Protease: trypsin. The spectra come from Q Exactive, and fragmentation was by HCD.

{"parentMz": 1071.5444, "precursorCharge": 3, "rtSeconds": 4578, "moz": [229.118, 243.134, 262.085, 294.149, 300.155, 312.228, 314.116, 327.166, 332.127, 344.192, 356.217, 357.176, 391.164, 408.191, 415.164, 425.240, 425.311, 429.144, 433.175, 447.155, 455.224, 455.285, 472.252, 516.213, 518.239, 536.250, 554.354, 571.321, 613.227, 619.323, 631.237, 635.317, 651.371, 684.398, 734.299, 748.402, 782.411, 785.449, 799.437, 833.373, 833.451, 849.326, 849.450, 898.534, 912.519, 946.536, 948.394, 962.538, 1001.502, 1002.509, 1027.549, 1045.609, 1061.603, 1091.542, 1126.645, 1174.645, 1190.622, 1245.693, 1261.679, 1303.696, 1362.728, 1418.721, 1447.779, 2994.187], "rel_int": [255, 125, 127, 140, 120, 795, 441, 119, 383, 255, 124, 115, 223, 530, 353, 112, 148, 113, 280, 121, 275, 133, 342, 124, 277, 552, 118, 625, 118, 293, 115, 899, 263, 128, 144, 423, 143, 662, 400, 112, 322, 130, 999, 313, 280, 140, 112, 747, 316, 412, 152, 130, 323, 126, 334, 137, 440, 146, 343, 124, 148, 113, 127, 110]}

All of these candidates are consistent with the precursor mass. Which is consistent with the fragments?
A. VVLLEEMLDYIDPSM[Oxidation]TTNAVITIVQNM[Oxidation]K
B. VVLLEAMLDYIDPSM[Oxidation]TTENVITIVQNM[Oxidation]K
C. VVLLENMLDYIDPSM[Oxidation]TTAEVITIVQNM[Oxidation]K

C, peptide VVLLENMLDYIDPSM[Oxidation]TTAEVITIVQNM[Oxidation]K.

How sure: 0.99
Fragment ions:
229.12  LD internal
243.13  LE internal
262.09  NM[Oxidation] internal
294.15  y2+
300.16  AEV internal
312.23  b3+
314.12  PSM[Oxidation]-H2O internal
332.13  PSM[Oxidation] internal
344.19  y3-CH4SO+
356.22  LLE internal
357.18  LEN internal
391.16  y3-NH3+
408.19  y3+
425.31  b4+
433.18  PSM[Oxidation]T internal
447.16  DPSM[Oxidation] internal
455.29  VLLE internal
472.25  y4-CH4SO+
518.24  y4-H2O+
536.25  y4+
554.35  b5+
571.32  y5-CH4SO+
635.32  y5+
651.37  b6-NH3+
748.40  y6+
782.41  b7-NH3+
785.45  y7-CH4SO+
799.44  b7+
849.45  y7+
898.53  y8-CH4SO+
912.52  b8+
962.54  y8+
1027.55  b9+
1061.60  y9+
1126.65  y10-CH4SO+
1190.62  b10+
1261.68  y11+
1303.70  b11+
1362.73  y12+
1418.72  b12+